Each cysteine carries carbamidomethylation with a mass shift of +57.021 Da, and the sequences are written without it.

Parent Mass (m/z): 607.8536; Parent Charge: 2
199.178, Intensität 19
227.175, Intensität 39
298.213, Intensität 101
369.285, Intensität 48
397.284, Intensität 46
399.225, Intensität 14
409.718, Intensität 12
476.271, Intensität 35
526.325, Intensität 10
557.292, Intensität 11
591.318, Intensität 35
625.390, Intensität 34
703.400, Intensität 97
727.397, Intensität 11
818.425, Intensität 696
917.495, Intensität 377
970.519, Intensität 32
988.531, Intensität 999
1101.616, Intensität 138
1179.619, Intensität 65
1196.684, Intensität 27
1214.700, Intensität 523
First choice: IIAVDINK[hydroxyisobutyryl]DK 85%
Molecular formula: C54H95N13O18; Theoretical neutral mass: 1213.6918 Da; Share of listed intensity explained: 96%; Bonds covered: 7 of 9
Identified fragments:
* 476.271 = y3
* 703.400 = y5
* 818.425 = y6
* 409.718 = y6 2+
* 917.495 = y7
* 988.531 = y8
* 1101.616 = y9
* 227.175 = b2
* 298.213 = b3
* 397.284 = b4
* 625.390 = b6
* 970.519 = y8-H2O
* 199.178 = a2
* 369.285 = a4
* 1214.700 = parent
* 399.225 = int IAVD
* 557.292 = int DINK[hydroxyisobutyryl]

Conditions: Sample from Mus musculus. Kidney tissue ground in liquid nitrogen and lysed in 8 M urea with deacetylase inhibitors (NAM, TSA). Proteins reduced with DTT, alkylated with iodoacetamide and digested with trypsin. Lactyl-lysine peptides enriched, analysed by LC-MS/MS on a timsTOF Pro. The sample: material: kidney. The peptides result from digestion with trypsin. Acquisition was done on timsTOF Pro. Fragment peaks have been charge-reduced to 1+ wherever their charge could be determined.